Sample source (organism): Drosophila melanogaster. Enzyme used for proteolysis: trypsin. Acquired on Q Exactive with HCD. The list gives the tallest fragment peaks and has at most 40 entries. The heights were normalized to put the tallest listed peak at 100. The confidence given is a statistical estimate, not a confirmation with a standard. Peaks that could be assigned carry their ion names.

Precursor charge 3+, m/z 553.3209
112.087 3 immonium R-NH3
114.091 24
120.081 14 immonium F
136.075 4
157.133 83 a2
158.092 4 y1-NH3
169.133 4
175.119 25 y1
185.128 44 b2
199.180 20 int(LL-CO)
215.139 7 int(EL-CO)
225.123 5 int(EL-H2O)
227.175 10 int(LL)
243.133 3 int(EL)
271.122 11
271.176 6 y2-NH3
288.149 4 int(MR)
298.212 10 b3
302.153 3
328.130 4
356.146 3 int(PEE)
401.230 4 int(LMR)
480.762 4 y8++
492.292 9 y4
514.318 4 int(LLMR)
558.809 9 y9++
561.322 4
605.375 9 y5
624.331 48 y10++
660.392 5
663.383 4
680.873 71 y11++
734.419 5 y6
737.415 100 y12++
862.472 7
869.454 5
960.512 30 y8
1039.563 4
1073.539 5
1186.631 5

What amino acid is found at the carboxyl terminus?
Residue: arginine (R).

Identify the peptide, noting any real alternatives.
ALLLMRPEELGFLR
Confidence in the match: high

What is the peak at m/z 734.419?
The signal at m/z 734.419 is annotated y6: the last 6 residues (ELGFLR), charge 1+.

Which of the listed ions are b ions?
b2 and b3.

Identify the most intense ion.
It is y12++ at m/z 737.415: the last 12 residues (LLMRPEELGFLR), charge 2+.

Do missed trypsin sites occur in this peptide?
Missed sites: 0.